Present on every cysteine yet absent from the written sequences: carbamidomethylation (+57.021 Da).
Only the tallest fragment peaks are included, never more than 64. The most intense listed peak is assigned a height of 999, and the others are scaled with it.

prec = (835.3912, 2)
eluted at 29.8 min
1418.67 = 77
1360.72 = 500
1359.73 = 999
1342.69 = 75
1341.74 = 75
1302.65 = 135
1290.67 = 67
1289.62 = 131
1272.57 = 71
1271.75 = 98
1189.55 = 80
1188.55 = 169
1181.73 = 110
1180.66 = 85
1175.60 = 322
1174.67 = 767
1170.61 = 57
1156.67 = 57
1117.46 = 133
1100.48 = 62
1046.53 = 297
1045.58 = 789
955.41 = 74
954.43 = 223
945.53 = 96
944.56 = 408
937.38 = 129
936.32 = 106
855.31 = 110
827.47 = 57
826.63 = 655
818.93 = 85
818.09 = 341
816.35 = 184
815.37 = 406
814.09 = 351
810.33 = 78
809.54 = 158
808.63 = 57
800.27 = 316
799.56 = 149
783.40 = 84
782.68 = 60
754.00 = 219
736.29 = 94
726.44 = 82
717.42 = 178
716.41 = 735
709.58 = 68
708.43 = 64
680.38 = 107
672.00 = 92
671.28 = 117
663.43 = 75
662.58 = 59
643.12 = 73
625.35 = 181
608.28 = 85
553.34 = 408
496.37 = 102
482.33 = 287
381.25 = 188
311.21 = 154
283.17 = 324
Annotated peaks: 1359.73 (y12), 1045.58 (y9), 1174.67 (y10), 716.41 (y6), 826.63 (precursor-18^2), 1360.72 (y12 iso1), 553.34 (y5), 944.56 (y8), 815.37 (y7), 283.17 (a2), 1175.60 (y10 iso1), 1046.53 (y9 iso1), 482.33 (y4), 954.43 (b8), 754.00 (y13^2), 381.25 (y3), 816.35 (y7 iso1), 625.35 (b5), 717.42 (y6 iso1), 1188.55 (b10), 311.21 (b2), 1302.65 (y11), 1117.46 (b9), 1289.62 (b11), 937.38 (b8-17), 855.31 (b7), 680.38 (y12^2), 496.37 (b4), 945.53 (y8 iso1), 608.28 (b5-17), 726.44 (b6), 1189.55 (b10 iso1), 1418.67 (b12-18), 1342.69 (y12-17), 1341.74 (y12-18), 955.41 (b8 iso1), 1290.67 (b11 iso1), 708.43 (b6-18), 1100.48 (b9-17), 1170.61 (b10-18), 1156.67 (y10-18)
ID: YFGQETEVYATFSK
Reliability: 99%
Mods: none | Molecular formula: C78H108N16O25 | Calculated monoisotopic mass: 1668.7672 Da | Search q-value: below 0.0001 | Residues the ladder does not order: F12-K14

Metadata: The sample was taken from Eubacterium limosum. Digestion: trypsin. Data acquired on Orbitrap Fusion. Low-resolution MS/MS; allow 0.5 m/z on fragment masses.